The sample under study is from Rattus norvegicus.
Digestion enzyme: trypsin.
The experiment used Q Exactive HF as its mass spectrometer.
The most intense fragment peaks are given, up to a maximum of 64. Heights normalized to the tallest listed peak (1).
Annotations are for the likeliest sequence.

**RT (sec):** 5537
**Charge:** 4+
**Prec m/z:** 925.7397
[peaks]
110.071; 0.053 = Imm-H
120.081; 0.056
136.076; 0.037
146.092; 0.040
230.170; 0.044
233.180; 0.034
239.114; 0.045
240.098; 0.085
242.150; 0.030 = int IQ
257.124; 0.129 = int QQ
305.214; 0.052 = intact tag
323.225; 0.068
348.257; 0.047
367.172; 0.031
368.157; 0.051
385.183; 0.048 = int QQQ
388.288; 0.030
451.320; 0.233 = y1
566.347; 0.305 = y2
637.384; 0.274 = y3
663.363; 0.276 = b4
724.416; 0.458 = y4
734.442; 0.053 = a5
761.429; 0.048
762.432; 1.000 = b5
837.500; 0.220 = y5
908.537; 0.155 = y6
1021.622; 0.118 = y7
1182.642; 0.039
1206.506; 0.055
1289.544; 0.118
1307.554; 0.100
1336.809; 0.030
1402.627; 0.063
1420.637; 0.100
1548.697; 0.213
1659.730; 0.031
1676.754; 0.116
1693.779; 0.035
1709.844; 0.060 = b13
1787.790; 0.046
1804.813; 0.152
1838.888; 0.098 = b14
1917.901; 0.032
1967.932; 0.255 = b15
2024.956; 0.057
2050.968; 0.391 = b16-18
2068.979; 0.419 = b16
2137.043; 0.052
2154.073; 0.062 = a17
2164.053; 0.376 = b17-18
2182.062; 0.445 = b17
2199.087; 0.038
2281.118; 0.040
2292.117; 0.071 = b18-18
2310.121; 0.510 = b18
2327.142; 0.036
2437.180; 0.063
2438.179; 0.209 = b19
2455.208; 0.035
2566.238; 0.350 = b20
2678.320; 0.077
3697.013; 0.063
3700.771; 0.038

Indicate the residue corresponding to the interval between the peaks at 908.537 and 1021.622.
The gap equals 113.085 and corresponds to leucine or isoleucine (L/I), which has a residue mass of 113.084.

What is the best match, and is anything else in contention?
[+304.2071]-SEAAVPPWVESHDEETIQQQILALSADK[+304.2071] (near certain)

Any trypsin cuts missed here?
None were missed.